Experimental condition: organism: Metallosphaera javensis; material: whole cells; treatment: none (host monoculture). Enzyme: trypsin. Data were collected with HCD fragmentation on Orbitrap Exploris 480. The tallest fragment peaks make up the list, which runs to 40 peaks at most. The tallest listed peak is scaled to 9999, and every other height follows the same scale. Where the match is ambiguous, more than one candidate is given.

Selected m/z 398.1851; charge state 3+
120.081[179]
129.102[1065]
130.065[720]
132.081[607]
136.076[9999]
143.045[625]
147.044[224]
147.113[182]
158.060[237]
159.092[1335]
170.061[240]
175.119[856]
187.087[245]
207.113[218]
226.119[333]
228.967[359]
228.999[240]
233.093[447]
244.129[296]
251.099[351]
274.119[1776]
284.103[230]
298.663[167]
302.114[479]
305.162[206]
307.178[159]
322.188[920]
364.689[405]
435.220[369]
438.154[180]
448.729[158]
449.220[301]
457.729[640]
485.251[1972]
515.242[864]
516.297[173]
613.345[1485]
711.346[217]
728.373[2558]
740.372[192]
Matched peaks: 120.081 Imm-F; 136.076 Imm-Y; 159.092 Imm-W; 175.119 y1; 244.129 int. DK; 251.099 a2; 274.119 int. DW-CO; 298.663 y4-NH3++; 302.114 int. DW; 305.162 y2-NH3; 307.178 y4++; 322.188 y2; 364.689 y5++; 449.220 y6-NH3++; 457.729 y6++; 485.251 y3; 515.242 y7++; 613.345 y4; 711.346 y5-NH3; 728.373 y5
Best candidate: YDWDKYFR, probability 99%
Formula: C58H73N13O15
Mass error: -1.2 ppm
Intensity explained: 78%
Neutral mass: 1191.533 Da
Order taken from the database: none